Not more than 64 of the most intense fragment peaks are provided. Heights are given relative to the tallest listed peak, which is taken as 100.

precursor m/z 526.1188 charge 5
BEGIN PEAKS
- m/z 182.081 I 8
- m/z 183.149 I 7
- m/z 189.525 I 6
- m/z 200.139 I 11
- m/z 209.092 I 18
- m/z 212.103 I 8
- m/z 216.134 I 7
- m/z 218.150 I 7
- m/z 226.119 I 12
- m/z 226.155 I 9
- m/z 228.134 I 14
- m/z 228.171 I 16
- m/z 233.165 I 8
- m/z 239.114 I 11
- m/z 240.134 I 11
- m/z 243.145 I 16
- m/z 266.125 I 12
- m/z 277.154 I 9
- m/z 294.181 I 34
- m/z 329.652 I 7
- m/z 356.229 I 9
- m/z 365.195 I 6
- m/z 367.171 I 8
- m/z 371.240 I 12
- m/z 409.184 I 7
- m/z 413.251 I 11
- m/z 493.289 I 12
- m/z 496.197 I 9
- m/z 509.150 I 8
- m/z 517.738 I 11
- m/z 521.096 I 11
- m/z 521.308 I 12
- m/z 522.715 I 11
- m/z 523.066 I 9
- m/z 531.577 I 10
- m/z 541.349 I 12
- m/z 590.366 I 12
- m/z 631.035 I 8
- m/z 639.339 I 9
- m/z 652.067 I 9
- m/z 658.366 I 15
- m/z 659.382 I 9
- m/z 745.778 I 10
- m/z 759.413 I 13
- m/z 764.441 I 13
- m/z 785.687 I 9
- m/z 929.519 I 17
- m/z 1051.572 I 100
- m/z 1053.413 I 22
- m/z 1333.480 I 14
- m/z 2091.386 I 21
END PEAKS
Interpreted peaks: 294.181 y2 | 521.308 y4 | 658.366 y5 | 759.413 y6 | 929.519 y8 | 659.382 y11++ | 413.251 b4 | 541.349 b5 | 590.366 b16+++ | 277.154 y2-NH3 | 522.715 prec-NH3^5 | 356.229 internal LKN | 365.195 internal HQV | 367.171 internal THQ | 371.240 internal KNK | 493.289 internal HQVK
Peptide call: GLKNKKGAKQQKFIKAVTHQVKF (90%)
Molecular formula: C121H204N36O29 | Precursor error: -0.7 ppm | From protein: Zinc finger CCCH domain-containing protein 15 (ZC3H15, Q8WU90) | Location: 30-52 | Organism: Homo sapiens | Order not shown by the fragments: G1-N4, K6-K12, F13-K15, Q20-V21, K22-F23

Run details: The specimen is from Homo sapiens. Sample conditions: material: leukemic blasts; clinical group: acute myeloid leukemia; extract: MHC class I peptides. Undigested sample; no protease applied. Tandem mass spectra were obtained on Q Exactive HF.